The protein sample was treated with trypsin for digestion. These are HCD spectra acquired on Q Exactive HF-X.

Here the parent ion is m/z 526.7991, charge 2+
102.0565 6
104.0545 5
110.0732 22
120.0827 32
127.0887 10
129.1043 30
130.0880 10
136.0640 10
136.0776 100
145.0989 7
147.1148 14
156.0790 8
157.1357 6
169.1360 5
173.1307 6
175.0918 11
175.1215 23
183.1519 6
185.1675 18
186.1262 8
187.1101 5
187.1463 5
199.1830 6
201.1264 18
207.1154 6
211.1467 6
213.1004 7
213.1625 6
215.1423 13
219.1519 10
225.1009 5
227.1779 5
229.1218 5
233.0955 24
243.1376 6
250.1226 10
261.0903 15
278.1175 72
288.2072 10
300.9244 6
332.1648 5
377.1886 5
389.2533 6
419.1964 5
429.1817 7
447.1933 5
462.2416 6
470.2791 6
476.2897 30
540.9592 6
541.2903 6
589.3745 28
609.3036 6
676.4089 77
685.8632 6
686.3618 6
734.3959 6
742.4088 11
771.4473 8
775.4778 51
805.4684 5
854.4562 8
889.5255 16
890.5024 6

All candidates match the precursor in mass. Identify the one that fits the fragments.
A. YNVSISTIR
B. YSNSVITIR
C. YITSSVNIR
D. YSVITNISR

Answer: A

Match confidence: 0.99
Explained peaks: Imm-Y = 136.08; internal SI-CO = 173.13; y(1) = 175.12; internal VS = 187.11; internal TI-CO = 187.15; internal SI = 201.13; internal TI = 215.14; a(2) = 250.12; b(2)-NH3 = 261.09; b(2) = 278.12; y(2) = 288.21; b(3) = 377.19; y(3) = 389.25; b(4)-NH3 = 447.19; y(4) = 476.29; y(5) = 589.37; y(6) = 676.41; y(7) = 775.48; y(8) = 889.53